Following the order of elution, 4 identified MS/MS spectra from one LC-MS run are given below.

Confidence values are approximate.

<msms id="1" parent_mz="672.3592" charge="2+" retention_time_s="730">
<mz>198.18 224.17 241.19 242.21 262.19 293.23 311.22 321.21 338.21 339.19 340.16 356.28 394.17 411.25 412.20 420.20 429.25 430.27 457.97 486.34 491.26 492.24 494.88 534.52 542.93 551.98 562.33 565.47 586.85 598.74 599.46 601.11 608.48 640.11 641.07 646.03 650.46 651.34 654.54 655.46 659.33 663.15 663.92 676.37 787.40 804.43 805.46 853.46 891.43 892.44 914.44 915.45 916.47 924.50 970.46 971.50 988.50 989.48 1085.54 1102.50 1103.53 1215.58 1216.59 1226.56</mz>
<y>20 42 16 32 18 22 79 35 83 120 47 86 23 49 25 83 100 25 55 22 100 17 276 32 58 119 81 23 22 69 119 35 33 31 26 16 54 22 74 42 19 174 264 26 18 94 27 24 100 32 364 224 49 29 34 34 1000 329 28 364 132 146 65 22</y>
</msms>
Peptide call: KLNPSQNAAGTSR (near certain, 99%)
Annotated peaks: 224.17 (b2-18) | 242.21 (b2) | 262.19 (y2) | 338.21 (b3-18) | 339.19 (b3-17) | 356.28 (b3) | 420.20 (y4) | 491.26 (y5) | 492.24 (y5 isotope) | 494.88 (y10^2+) | 551.98 (y11^2+) | 562.33 (y6) | 599.46 (y12-18^2+) | 608.48 (y12^2+) | 650.46 (b6-18) | 659.33 (y7-17) | 663.15 (parent-18^2+) | 676.37 (y7) | 787.40 (y8-17) | 804.43 (y8) | 805.46 (y8 isotope) | 853.46 (b8) | 891.43 (y9) | 892.44 (y9 isotope) | 924.50 (b9) | 970.46 (y10-18) | 988.50 (y10) | 989.48 (y10 isotope) | 1085.54 (y11-17) | 1102.50 (y11) | 1103.53 (y11 isotope) | 1215.58 (y12) | 1216.59 (y12 isotope)

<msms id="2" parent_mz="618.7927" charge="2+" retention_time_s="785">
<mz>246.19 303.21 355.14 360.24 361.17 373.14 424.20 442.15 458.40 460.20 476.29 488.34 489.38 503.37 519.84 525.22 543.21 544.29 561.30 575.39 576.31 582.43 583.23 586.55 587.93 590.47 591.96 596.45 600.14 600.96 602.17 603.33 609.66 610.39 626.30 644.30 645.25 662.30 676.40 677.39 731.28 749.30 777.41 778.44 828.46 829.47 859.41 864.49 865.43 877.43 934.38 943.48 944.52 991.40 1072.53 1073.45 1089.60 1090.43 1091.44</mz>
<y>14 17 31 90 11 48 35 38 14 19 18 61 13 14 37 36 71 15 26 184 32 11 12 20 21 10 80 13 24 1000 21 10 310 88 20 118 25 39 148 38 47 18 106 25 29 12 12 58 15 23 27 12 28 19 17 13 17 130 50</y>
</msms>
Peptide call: (pyro)-QSSSSTTSQGGVK (near certain, 99%)
Annotated peaks: 246.19 (y2) | 303.21 (y3) | 355.14 (b4-18) | 360.24 (y4) | 361.17 (y4 isotope) | 373.14 (b4) | 442.15 (b5-18) | 488.34 (y5) | 489.38 (y5 isotope) | 519.84 (y11^2+) | 543.21 (b6-18) | 561.30 (b6) | 575.39 (y6) | 576.31 (y6 isotope) | 609.66 (parent-18^2+) | 644.30 (b7-18) | 662.30 (b7) | 676.40 (y7) | 677.39 (y7 isotope) | 731.28 (b8-18) | 749.30 (b8) | 777.41 (y8) | 778.44 (y8 isotope) | 864.49 (y9) | 865.43 (y9 isotope) | 877.43 (b9) | 934.38 (b10) | 991.40 (b11) | 1090.43 (b12) | 1091.44 (b12 isotope)

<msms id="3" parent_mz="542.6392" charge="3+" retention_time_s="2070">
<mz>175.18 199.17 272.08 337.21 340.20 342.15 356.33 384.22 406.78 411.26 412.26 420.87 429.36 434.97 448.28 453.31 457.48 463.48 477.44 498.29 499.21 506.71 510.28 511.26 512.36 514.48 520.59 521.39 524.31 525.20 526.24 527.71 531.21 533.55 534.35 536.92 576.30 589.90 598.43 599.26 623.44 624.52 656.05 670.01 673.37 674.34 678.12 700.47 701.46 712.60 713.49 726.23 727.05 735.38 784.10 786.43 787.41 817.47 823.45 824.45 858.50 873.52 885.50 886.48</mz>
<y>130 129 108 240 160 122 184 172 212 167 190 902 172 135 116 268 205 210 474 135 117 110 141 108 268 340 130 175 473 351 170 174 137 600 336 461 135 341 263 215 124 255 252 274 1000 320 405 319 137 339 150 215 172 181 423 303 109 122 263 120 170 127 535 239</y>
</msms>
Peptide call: RDRVLAELPQC(cam)LR (near certain, 99%)
Annotated peaks: 175.18 (y1) | 272.08 (b2) | 356.33 (b6^2+) | 411.26 (b3-17) | 420.87 (b7^2+) | 448.28 (y3) | 477.44 (b8^2+) | 510.28 (b4-17) | 536.92 (parent-18^3+) | 576.30 (y4) | 589.90 (b10^2+) | 670.01 (b11^2+) | 673.37 (y5) | 674.34 (y5 isotope) | 678.12 (y11^2+) | 735.38 (y12^2+) | 786.43 (y6) | 787.41 (y6 isotope)

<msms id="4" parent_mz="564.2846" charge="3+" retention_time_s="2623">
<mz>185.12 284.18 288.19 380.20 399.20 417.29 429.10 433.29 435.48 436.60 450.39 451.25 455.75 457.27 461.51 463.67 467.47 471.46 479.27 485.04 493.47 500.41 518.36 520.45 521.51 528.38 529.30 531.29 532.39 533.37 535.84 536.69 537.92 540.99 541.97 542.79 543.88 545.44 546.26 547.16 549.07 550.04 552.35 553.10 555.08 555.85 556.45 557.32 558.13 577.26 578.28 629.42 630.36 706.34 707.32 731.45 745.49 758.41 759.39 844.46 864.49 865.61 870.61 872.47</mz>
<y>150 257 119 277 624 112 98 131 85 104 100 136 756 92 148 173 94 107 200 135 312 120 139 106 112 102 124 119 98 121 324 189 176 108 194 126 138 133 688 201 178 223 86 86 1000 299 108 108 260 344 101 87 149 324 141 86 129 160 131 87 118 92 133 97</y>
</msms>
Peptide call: KLDC(cam)IQNLEC(cam)EIR (near certain, 99%)
Annotated peaks: 288.19 (y2) | 417.29 (y3) | 467.47 (y7^2+) | 493.47 (b8^2+) | 531.29 (y8^2+) | 577.26 (y4) | 578.28 (y4 isotope) | 630.36 (b5) | 706.34 (y5) | 707.32 (y5 isotope) | 758.41 (b6) | 872.47 (b7)

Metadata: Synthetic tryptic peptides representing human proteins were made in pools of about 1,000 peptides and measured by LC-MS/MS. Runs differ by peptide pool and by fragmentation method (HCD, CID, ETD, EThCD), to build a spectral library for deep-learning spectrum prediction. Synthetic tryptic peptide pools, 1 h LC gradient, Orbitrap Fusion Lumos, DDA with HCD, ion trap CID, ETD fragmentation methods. Sample conditions: run type: standard; material: synthetic tryptic peptide pool. The data were collected using CID fragmentation. MS2 resolution: low (0.5 m/z tolerance). Source: synthetic peptides.